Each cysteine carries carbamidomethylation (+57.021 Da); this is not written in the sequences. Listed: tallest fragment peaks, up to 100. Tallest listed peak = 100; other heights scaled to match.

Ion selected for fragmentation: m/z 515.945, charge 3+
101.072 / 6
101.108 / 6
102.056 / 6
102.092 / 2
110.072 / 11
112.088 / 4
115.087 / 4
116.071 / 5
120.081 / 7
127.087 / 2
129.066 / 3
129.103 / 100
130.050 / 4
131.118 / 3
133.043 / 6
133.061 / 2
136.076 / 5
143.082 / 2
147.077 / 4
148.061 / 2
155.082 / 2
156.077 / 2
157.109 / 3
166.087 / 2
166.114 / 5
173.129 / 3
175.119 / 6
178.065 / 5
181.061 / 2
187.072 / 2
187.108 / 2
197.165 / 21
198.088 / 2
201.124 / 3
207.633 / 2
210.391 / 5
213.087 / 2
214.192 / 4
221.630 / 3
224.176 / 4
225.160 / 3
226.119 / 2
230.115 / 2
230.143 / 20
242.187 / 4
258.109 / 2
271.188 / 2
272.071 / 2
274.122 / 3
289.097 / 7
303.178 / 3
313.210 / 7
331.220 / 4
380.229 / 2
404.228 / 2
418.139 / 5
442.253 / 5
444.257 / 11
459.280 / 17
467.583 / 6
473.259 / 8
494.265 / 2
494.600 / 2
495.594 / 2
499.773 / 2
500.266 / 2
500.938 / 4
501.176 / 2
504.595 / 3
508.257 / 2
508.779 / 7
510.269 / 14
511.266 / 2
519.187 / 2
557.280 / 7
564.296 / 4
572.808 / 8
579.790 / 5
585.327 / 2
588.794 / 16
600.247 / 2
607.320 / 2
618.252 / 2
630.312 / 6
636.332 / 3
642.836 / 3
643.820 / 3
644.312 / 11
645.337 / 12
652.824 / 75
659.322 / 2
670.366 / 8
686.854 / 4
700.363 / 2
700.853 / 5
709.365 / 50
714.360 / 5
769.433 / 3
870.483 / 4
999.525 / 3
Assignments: y_1 = 147.077 | y_2 = 303.178 | y_3 = 459.280 | y_3 2+ = 230.143 | y_7 2+ = 444.257 | y_8 2+ = 508.779 | y_9 2+ = 572.808 | y_10 2+ = 652.824 | y_11 2+ = 709.365 | b_2 = 242.187 | b_5 = 659.322 | y_1-H2O = 129.066 | y_1-NH3 = 130.050 | y_3-NH3 = 442.253 | y_3-NH3 2+ = 221.630 | y_4-NH3 = 557.280 | y_5-NH3 = 670.366 | y_6-NH3 = 769.433 | y_7-NH3 = 870.483 | y_8-NH3 = 999.525 | y_8-H2O 2+ = 499.773 | y_8-NH3 2+ = 500.266 | y_9-NH3 2+ = 564.296 | y_10-H2O 2+ = 643.820 | y_10-NH3 2+ = 644.312 | y_11-H2O 2+ = 700.363 | y_11-NH3 2+ = 700.853 | b_2-H2O = 224.176 | b_2-NH3 = 225.160 | a_1 = 101.108 | a_2 = 214.192 | p-NH3 3+ = 510.269 | internal TV-CO = 173.129 | internal TV = 201.124 | internal QE-CO = 230.115 | internal QE = 258.109 | internal IC = 274.122 | internal CQ = 289.097 | internal RR = 313.210 | internal CQE = 418.139 | internal CQET = 519.187 | imm(Q) = 101.072 | imm(E) = 102.056 | imm(R-NH3) = 112.088 | imm(C(cam)) = 133.043
Top hit: KICQETVIDRRQ - 0.99
PTMs: only the fixed ones; Molecular formula: C63H112N22O21S; Monoisotopic mass: 1544.8093 Da; Intensity explained: 53%; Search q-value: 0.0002; Precursor neutral mass: 1544.813 Da; Residues the ladder does not order: T6-D9

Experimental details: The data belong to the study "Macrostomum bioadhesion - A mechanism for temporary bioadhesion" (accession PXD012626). Species of origin: Macrostomum lignano. Conditions of this sample: strain: DV1; material: tail tissue; extract: deglycosylated. The digest was prepared with Lys-N. Instrument: Q Exactive, HCD.